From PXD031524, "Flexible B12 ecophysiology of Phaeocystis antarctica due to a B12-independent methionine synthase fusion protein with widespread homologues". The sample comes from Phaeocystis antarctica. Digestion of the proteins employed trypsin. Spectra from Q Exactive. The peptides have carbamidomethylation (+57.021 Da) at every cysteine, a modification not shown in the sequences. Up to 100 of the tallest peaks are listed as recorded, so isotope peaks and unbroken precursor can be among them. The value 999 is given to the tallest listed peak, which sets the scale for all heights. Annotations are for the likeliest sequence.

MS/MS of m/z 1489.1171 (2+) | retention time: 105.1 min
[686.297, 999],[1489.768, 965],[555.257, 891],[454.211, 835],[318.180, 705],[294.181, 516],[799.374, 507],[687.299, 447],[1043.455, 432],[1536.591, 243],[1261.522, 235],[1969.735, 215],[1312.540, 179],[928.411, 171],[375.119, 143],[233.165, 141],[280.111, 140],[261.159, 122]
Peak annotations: 294.181 = y2, 454.211 = y3, 555.257 = y4, 686.297 = y5, 799.374 = y6, 1043.455 = y8, 1261.522 = y10, 1536.591 = y12, 1969.735 = y16, 261.159 = b2, 318.180 = b3, 233.165 = a2, 687.299 = y5 isotope
Potential peptides:
- IFGLGDQGGYGDNFCDAM[Oxidation]DELMTCFK (confidence 0.90)
PTMs: oxidation on M18 | Chemical formula: C127H185N31O44S4 | Calculated mass: 2976.2075 Da | Share of listed intensity explained: 80% | Backbone bonds with an ion: 11 of 25 | Protein: Flavodoxin-like domain-containing protein (PANT1444_LOCUS19329, A0A6T7TZC0) | Residues: 119-144 | Neutral mass: 2976.220 Da | Stretches of unproven order: I1-F2, L4-Y10, G11-F14, C15-D16, A17-M18, D19-E20, F25-K26